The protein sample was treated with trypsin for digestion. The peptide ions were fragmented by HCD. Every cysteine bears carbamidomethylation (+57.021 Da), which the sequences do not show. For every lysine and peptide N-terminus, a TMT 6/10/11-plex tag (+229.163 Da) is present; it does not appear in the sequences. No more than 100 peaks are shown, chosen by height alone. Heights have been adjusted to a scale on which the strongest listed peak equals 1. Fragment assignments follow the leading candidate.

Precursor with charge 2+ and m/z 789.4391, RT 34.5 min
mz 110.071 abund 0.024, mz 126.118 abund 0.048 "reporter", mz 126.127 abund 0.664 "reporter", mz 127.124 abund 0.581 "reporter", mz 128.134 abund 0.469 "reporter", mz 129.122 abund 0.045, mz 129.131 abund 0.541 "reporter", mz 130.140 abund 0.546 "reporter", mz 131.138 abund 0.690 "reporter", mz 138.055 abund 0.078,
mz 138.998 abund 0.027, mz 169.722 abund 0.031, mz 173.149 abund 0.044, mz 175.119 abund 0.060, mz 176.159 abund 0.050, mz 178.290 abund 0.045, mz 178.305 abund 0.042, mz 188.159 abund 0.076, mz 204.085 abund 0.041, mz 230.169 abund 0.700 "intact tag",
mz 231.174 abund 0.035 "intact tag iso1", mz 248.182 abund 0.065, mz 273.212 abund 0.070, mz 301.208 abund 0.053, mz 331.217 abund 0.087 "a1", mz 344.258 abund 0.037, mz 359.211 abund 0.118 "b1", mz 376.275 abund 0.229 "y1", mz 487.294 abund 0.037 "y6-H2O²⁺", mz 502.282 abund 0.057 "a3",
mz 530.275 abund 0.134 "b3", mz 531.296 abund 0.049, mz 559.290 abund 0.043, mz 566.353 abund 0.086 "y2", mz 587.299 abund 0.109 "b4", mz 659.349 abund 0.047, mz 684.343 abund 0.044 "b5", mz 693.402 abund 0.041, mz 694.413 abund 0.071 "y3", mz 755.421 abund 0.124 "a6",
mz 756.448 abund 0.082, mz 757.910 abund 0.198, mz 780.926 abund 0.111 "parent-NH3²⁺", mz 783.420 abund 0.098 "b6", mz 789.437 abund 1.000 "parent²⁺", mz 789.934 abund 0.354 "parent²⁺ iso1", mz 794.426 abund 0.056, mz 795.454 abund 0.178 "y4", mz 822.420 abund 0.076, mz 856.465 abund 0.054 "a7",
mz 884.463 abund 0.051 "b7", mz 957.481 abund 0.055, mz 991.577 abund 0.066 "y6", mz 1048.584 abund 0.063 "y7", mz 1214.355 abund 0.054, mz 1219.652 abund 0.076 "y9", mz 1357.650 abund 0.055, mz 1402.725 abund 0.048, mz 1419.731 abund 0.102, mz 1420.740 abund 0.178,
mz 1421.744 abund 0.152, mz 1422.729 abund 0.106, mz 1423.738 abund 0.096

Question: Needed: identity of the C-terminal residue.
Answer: Lysine (K).

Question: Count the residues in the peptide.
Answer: Length: 10 residues.

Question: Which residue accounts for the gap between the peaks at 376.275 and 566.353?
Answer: The gap comes to 190.078. The residue that fits is tryptophan (W) with oxidation to kynurenine, residue mass 190.074.

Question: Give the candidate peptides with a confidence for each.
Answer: EGNGPVTQW(+3.99)K [0.90]

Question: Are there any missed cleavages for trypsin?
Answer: No missed sites.

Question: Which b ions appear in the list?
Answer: b1, b3, b4, b5, b6 and b7.

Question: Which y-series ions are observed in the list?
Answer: y1, y2, y3, y4, y6, y7 and y9.